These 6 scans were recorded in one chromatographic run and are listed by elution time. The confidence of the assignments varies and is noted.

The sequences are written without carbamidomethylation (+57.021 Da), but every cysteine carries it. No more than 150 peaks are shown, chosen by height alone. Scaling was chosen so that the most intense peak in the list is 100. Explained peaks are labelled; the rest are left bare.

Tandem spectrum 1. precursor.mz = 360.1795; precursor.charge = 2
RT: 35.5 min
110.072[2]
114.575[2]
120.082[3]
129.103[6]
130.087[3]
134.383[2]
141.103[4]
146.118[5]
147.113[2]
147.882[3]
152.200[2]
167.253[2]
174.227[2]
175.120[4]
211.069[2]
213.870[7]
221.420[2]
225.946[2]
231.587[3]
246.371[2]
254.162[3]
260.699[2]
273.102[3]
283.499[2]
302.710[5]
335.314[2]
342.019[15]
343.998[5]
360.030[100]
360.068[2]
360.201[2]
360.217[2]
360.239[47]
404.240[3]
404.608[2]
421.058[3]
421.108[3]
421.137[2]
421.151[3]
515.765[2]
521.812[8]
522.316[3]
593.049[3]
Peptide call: unidentified
Observed mass: 718.344 Da

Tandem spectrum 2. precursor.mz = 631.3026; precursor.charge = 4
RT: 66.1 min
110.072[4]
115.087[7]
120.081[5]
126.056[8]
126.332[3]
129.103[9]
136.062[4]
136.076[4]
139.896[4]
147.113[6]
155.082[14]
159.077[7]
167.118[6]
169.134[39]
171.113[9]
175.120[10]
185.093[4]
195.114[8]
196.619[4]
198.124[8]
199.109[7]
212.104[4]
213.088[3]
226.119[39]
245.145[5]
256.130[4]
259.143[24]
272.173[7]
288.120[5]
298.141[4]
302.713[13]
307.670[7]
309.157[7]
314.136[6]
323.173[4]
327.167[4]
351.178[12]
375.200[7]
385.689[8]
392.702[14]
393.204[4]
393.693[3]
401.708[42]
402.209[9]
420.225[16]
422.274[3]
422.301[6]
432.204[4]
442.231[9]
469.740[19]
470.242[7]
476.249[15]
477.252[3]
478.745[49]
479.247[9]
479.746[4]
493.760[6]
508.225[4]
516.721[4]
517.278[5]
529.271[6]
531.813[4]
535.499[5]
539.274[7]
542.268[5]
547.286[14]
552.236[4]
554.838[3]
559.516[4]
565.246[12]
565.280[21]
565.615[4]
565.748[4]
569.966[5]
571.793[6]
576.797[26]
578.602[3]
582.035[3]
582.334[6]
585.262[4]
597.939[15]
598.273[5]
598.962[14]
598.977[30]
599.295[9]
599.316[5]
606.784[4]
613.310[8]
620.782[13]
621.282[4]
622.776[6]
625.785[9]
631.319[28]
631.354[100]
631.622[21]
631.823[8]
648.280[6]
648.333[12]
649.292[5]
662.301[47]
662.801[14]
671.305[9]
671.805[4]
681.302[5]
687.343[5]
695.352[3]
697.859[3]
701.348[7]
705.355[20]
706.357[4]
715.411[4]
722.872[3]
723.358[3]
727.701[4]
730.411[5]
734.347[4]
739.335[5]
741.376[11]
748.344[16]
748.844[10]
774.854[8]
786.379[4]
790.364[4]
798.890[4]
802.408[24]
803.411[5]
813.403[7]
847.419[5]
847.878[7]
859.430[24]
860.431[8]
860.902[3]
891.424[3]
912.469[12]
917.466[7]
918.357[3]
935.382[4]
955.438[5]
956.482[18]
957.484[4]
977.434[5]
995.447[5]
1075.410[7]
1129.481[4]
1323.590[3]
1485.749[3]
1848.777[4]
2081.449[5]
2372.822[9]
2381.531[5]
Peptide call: not identified
Observed mass: 2521.181 Da

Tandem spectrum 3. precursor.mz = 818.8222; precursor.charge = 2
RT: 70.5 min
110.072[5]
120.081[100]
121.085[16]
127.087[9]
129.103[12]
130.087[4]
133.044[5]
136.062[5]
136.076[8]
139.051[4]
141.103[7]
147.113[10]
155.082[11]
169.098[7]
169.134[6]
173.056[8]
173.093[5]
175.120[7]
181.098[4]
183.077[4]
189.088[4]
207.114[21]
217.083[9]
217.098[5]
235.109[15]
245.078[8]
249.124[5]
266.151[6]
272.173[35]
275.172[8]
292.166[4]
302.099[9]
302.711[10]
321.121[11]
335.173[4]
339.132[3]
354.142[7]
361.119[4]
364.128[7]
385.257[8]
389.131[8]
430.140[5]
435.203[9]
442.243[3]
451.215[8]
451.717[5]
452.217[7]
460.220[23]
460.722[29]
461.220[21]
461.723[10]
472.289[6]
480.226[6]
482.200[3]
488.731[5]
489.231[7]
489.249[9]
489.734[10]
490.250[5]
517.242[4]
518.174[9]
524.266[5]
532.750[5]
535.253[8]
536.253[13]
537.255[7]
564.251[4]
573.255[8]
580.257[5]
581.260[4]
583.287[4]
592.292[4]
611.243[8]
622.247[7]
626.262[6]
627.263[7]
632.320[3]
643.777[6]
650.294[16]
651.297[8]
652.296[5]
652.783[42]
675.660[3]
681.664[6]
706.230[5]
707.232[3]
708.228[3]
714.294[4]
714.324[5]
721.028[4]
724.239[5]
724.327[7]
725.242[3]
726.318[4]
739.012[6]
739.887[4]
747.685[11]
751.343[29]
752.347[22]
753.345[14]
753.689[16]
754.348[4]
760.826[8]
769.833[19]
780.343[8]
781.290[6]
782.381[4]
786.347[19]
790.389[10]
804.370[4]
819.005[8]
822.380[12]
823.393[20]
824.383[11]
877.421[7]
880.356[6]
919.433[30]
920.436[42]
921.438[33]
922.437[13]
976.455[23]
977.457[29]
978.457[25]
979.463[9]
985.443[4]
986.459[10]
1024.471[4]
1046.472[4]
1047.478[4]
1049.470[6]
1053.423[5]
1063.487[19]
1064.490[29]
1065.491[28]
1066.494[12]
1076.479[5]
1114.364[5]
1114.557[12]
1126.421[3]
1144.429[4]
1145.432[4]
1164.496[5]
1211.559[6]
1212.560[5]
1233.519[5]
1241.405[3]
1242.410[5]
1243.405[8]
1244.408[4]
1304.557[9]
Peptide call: unassigned
Observed mass: 1635.630 Da

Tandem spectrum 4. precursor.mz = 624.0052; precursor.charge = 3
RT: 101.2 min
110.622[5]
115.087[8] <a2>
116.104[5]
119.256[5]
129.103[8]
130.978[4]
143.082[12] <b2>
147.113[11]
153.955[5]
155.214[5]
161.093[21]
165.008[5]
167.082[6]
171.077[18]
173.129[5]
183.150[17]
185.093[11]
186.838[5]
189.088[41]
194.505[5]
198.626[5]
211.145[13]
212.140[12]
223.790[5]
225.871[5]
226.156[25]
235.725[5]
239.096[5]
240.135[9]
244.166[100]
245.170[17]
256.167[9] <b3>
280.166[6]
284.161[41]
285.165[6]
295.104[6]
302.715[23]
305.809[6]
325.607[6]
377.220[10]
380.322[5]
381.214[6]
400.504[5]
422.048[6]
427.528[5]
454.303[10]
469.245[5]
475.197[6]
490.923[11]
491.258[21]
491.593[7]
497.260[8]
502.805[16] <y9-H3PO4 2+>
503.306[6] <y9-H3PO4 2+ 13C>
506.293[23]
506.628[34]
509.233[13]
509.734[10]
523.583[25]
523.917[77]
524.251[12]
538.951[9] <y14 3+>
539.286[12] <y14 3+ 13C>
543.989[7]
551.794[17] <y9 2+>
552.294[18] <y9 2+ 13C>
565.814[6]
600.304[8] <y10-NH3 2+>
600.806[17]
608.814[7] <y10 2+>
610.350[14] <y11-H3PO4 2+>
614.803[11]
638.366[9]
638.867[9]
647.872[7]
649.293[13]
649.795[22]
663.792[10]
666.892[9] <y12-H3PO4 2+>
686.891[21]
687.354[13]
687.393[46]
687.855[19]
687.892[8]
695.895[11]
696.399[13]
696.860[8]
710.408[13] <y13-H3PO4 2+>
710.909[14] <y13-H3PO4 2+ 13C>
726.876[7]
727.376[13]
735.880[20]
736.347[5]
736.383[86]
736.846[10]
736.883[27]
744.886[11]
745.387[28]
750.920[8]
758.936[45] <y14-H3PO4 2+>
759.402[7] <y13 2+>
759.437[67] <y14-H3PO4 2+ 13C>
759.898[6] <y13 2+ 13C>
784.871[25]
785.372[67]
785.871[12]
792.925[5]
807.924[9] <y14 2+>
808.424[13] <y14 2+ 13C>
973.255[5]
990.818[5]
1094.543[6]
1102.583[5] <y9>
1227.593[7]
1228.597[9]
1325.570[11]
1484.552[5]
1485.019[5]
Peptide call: AALPSLTNPPSLS(ph)PIRR
Probability: 0.80
Alternative assignments: AALPSLTNPPS(ph)LSPIRR (confidence 0.10)
Too few site-determining ions to place the modification firmly.
Taxon: Homo sapiens | Observed mass: 1868.994 Da

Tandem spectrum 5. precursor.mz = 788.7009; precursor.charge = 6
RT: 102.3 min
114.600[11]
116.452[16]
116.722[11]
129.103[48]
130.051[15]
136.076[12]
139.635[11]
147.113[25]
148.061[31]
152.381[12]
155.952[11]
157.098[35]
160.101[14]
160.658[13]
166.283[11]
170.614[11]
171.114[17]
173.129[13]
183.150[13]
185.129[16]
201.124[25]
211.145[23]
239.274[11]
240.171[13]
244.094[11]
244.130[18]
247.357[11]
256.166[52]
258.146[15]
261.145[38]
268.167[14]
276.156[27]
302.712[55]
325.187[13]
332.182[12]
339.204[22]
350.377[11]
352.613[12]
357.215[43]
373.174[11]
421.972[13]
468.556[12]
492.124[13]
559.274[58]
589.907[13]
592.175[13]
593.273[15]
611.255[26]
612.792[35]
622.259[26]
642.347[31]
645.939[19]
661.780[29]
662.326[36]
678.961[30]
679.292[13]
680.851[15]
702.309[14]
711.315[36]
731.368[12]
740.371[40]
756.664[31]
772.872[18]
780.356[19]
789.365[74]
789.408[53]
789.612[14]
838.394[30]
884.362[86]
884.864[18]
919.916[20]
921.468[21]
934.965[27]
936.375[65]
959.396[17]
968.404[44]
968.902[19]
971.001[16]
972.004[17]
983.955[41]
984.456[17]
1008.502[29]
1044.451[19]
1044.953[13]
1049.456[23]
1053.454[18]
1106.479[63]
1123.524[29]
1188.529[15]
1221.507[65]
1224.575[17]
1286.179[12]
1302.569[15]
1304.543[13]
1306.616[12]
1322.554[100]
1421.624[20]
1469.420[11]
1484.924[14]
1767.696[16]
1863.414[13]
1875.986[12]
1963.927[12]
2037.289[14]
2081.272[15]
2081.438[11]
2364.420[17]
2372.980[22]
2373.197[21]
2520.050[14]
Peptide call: no peptide assigned
Observed mass: 4726.162 Da

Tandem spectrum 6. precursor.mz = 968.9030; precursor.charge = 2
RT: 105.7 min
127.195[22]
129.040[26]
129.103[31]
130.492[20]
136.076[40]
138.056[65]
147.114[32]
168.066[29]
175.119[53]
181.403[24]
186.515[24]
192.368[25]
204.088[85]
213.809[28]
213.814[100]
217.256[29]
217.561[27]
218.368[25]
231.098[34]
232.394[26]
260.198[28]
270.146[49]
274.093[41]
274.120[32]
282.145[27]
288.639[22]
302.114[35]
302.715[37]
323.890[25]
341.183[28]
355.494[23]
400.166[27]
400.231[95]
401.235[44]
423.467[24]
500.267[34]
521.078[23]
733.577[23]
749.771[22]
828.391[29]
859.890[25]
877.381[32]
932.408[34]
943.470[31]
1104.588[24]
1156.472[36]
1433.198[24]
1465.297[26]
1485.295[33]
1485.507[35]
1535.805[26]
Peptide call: no reliable match
Observed mass: 1935.791 Da

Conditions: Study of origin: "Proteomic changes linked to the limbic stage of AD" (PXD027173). Species of origin: Homo sapiens. Sample details: material: brain tissue, perirhinal cortex; clinical group: Alzheimer's disease (Braak stage III-IV); extract: Fe(III)-IMAC phosphopeptide enrichment. Protease for the digest: trypsin. For these measurements the instrument was Q Exactive HF and fragmentation was done by HCD.